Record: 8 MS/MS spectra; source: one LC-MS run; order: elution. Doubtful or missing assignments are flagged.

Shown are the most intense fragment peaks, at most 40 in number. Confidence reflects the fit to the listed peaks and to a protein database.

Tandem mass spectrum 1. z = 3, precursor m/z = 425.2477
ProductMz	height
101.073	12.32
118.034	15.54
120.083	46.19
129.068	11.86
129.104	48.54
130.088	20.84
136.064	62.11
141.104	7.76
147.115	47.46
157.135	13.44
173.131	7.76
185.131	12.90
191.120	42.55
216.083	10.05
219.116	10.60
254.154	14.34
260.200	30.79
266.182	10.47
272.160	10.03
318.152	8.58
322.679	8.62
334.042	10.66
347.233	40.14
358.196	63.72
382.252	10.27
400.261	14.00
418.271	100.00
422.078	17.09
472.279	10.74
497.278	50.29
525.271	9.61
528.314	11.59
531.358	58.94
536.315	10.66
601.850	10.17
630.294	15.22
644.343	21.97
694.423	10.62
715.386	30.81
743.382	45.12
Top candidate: AFD[-18.0106]KDAIIASLK
Confidence: 0.45
Other possibilities: AFDKD[-18.0106]AIIASLK [0.45]
Observed mass: 1272.721 Da
Peak annotations under the best match: 147.115 y1, 260.200 y2, 347.233 y3, 418.271 y4, 531.358 y5, 266.182 y5²⁺, 528.314 y10²⁺, 601.850 y11²⁺, 219.116 b2, 630.294 b6, 743.382 b7, 129.104 y1-H2O, 130.088 y1-NH3, 400.261 y4-H2O, 191.120 a2, 715.386 a7, 157.135 int. AI-CO, 185.131 int. AI, 120.083 immonium F

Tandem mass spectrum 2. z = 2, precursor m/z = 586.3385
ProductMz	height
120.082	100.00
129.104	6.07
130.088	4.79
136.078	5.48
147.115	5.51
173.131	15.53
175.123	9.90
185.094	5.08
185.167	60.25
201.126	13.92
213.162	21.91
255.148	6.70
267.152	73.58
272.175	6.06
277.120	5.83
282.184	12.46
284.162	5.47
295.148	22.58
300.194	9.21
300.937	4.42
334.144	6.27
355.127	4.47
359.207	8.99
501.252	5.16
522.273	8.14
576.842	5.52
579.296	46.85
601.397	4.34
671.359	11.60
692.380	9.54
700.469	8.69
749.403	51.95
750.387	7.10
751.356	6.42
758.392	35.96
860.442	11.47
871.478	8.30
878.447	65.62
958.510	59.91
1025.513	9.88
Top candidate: LVSISGIYYR as its M+1 isotope
Confidence: 0.99
Other possibilities: none
Calculated monoisotopic mass: 1169.6445 Da | Source protein: Toxin-antitoxin system HicB family antitoxin (C122C_1256, A0A9Q3SYQ3) | Protein's organism: Leuconostoc gasicomitatum | Observed mass: 1170.662 Da (M+1 peak)
Peak annotations: 175.123 y1, 501.252 y3, 671.359 y5, 758.392 y6, 871.478 y7, 958.510 y8, 213.162 b2, 300.194 b3, 282.184 b3-H2O, 185.167 a2, 136.078 immonium Y

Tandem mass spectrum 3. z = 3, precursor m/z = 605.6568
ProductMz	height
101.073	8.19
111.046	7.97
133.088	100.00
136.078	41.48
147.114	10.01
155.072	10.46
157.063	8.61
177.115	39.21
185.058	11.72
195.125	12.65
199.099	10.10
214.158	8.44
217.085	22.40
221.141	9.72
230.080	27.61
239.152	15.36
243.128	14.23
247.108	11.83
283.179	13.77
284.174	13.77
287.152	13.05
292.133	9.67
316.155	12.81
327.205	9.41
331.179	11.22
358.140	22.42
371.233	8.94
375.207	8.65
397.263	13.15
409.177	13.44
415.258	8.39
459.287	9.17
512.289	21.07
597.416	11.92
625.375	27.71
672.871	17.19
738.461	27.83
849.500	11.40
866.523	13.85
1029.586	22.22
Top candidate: N[+0.9840]NQISEVYQLIDLHK
Confidence: 0.50
Other possibilities: NN[+0.9840]QISEVYQLIDLHK [0.50]
Observed mass: 1813.949 Da
Peak annotations under the best match: 147.114 y1, 284.174 y2, 397.263 y3, 512.289 y4, 625.375 y5, 738.461 y6, 866.523 y7, 1029.586 y8, 672.871 y11²⁺, 230.080 b2, 358.140 b3, 849.500 y7-NH3, 316.155 int. SEV, 101.073 immonium Q, 136.078 immonium Y

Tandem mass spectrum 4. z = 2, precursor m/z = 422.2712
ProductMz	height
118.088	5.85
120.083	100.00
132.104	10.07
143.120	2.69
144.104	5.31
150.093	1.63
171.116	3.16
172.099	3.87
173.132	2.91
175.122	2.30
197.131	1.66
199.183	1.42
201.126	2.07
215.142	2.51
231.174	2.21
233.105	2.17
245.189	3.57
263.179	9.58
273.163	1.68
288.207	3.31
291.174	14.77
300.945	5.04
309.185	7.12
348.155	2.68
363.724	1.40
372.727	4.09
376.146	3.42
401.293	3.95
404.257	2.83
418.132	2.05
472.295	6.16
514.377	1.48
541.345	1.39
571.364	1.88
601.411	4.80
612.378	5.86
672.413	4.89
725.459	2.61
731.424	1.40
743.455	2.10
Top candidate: VALDRIR as its M+1 isotope
Confidence: 0.35
Other possibilities: none
Observed mass: 842.528 Da (M+1 peak)
Peak annotations: 175.122 y1, 288.207 y2, 672.413 y5, 743.455 y6, 171.116 b2, 725.459 y6-H2O, 363.724 y6-NH3²⁺, 143.120 a2

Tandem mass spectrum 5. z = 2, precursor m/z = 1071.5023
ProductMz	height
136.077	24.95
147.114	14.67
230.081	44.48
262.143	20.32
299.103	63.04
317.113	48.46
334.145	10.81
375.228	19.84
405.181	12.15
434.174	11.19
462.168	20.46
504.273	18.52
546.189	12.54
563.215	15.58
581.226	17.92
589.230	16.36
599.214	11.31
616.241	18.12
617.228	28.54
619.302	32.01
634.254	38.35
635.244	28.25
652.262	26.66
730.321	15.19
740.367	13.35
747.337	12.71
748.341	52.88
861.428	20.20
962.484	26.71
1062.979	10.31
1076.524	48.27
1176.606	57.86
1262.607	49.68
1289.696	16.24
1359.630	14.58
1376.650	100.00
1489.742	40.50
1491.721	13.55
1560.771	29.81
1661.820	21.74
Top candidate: DNSYTAINWNTIEDELDK as its M+1 isotope
Confidence: 0.99
Other possibilities: none
Calculated monoisotopic mass: 2139.9597 Da | Observed mass: 2140.990 Da (M+1 peak)
Peak annotations: 147.114 y1, 262.143 y2, 375.228 y3, 504.273 y4, 619.302 y5, 748.341 y6, 861.428 y7, 962.484 y8, 1076.524 y9, 1262.607 y10, 1376.650 y11, 1489.742 y12, 1560.771 y13, 1661.820 y14, 230.081 b2, 317.113 b3, 581.226 b5, 652.262 b6, 1359.630 y11-NH3, 299.103 b3-H2O, 462.168 b4-H2O, 563.215 b5-H2O, 634.254 b6-H2O, 635.244 b6-NH3, 747.337 b7-H2O, 136.077 immonium Y

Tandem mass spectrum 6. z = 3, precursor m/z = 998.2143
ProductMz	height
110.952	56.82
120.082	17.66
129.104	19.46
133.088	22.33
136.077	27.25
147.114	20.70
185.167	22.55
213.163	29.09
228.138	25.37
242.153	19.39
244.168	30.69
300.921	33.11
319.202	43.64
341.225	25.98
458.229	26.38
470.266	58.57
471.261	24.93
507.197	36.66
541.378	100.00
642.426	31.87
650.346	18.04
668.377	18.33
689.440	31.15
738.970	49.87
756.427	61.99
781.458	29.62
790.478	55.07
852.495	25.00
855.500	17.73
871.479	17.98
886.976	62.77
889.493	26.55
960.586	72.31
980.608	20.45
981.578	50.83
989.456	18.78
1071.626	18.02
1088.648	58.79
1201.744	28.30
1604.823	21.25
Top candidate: VLQAGGYTVITNPSGSNMIQGITGTLVTAK as its M+1 isotope
Confidence: 0.85
Other possibilities: none
Calculated monoisotopic mass: 2990.5747 Da | Observed mass: 2991.621 Da (M+1 peak)
Peak annotations: 147.114 y1, 319.202 y3, 790.478 y8, 960.586 y10, 1088.648 y11, 1201.744 y12, 213.163 b2, 341.225 b3, 889.493 b9, 129.104 y1-H2O, 1071.626 y11-NH3, 871.479 b9-H2O, 185.167 a2, 136.077 immonium Y

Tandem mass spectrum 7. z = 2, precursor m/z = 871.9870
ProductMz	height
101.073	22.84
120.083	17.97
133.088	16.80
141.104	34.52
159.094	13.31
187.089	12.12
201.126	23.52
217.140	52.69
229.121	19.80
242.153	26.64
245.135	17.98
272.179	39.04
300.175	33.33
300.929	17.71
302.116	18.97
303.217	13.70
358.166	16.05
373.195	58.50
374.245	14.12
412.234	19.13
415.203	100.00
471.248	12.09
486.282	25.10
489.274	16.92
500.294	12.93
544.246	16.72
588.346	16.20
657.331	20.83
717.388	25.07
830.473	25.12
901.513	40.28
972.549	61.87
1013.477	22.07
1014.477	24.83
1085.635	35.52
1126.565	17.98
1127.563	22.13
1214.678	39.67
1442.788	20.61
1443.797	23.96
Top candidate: LWDIEIAALEVDNLK as its M+1 isotope
Confidence: 0.99
Other possibilities: none
Calculated monoisotopic mass: 1740.9298 Da | Observed mass: 1741.959 Da (M+1 peak)
Peak annotations: 374.245 y3, 489.274 y4, 588.346 y5, 717.388 y6, 830.473 y7, 901.513 y8, 972.549 y9, 1085.635 y10, 1214.678 y11, 1442.788 y13, 300.175 b2, 415.203 b3, 657.331 b5, 272.179 a2, 201.126 int. DI-CO, 229.121 int. DI, 302.116 int. WD, 358.166 int. DIE, 471.248 int. DIEI, 544.246 int. WDIE, 159.094 immonium W, 1443.797 y13 13C

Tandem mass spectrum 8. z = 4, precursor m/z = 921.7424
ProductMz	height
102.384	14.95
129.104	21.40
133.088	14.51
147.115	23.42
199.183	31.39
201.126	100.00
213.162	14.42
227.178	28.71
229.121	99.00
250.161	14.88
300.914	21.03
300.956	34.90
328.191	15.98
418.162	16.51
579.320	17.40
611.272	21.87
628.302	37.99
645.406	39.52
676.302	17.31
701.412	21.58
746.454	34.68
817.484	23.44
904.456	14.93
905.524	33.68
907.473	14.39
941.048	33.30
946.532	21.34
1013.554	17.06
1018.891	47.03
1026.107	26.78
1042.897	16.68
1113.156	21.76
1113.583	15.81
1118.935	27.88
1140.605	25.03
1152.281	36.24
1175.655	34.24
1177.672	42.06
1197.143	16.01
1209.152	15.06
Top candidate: DLVDNAPSIVKEGLDEAAAN[+0.9840]ELKETLEATGASVALK as its M+1 isotope
Confidence: 0.50
Other possibilities: DLVDNAPSIVKEGLDEAAANELKETLEATGASVALK as its M+2 isotope [0.40]
Source protein: Large ribosomal subunit protein bL12 (rplL, A0A9Q3SVM8) | Protein's organism: Leuconostoc gasicomitatum | Observed mass: 3682.940 Da (M+1 peak)
Peak annotations under the best match: 147.115 y1, 645.406 y7, 746.454 y8, 817.484 y9, 946.532 y10, 1042.897 y31³⁺, 1152.281 y34³⁺, 229.121 b2, 328.191 b3, 628.302 b6, 129.104 y1-H2O, 611.272 b6-NH3, 907.473 b9-H2O, 201.126 a2, 213.162 int. LV

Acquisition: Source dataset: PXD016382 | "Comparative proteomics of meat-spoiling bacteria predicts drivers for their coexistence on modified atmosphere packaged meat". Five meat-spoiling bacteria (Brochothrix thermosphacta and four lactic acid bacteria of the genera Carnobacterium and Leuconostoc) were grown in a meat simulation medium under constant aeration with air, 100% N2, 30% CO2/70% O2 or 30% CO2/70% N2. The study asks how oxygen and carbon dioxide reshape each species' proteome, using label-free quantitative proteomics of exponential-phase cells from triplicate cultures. Sample conditions: material: bacterial cells; medium: meat simulation medium; time: exponential growth phase. The digestion used trypsin. Acquisition details: instrument Q Exactive HF-X, fragmentation HCD.